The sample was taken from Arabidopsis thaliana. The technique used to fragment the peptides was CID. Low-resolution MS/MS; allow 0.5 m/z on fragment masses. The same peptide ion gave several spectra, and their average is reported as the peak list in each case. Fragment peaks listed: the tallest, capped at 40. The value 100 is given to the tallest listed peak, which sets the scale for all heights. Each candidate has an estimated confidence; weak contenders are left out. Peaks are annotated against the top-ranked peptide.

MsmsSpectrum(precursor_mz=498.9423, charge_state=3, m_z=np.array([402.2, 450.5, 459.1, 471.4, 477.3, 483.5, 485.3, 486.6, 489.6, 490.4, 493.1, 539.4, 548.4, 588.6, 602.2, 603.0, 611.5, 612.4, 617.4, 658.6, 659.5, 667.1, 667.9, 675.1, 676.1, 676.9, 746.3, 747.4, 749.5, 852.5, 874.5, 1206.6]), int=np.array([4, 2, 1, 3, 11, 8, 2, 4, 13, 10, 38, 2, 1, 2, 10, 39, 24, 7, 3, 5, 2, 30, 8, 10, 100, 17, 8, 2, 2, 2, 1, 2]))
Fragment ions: y3 (477.3), y4 (749.5), y8^2 (611.5), b4 (617.4), b5 (746.3), b8^2 (603.0), b3-H2O (485.3), precursor-H2O^3 (493.1), b5 isotope (747.4)
Assignment: [iTRAQ4plex]-EQTNEK[iTRAQ4plex]GEK[iTRAQ4plex], probability 99%
PTMs: an iTRAQ 4-plex tag on the N-terminus, an iTRAQ 4-plex tag on K6 and an iTRAQ 4-plex tag on K9
Chemical formula: C54[13C]9H107N16[15N]3O22
Calculated mass: 1493.8051 Da
Bonds covered: 5 of 8
Protein's organism: Arabidopsis thaliana